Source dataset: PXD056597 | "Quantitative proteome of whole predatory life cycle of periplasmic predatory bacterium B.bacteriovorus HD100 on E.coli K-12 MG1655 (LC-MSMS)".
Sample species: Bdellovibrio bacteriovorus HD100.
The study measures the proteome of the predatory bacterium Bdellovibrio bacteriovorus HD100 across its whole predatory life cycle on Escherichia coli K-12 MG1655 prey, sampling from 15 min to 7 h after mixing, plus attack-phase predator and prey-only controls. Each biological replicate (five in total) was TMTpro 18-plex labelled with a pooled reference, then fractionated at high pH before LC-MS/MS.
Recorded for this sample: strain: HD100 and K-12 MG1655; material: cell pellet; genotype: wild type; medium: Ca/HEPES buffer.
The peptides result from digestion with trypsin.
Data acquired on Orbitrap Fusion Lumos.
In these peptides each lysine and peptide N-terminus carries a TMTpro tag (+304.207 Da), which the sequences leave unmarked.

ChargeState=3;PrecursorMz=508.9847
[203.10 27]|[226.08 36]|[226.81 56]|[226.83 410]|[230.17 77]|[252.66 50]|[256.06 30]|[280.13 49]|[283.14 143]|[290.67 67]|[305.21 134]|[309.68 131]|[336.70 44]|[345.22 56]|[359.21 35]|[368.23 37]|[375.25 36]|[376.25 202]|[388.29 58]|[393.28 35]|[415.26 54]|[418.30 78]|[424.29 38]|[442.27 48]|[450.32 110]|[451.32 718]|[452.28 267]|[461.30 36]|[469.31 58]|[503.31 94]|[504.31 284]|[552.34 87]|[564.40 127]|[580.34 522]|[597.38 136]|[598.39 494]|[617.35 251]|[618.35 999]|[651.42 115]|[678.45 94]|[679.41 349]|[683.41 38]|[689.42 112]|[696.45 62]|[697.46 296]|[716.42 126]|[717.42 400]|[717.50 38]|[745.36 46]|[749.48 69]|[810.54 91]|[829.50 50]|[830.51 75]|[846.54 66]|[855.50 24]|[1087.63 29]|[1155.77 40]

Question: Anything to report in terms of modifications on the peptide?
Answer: No, there is none to report.

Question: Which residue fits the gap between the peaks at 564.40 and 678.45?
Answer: With a residue mass of 114.04, asparagine (N) matches the gap of 114.05.

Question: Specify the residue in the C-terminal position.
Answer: Lysine [K].

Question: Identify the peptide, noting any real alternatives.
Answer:
  FQVPANIK (secure, 99%)

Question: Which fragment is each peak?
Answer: y1+ (451.32), b2+ (580.34), b3+ (679.41), b1+ (452.28), internal PAN (283.14), intact tag (305.21), y2+ (564.40), a3+ (651.42), precursor-NH3+++ (503.31), y3+ (678.45), a2+ (552.34), y4+ (749.48), y5+ (846.54), y5-NH3++ (415.26), a1+ (424.29), y4++ (375.25)
Probably co-isolated: AQNVIVFK (3+, m/z 509.66): b2+ (504.31), y2+ (598.39), b3+ (618.35), y3+ (697.46), b4+ (717.42), y4+ (810.54), b5+ (830.51)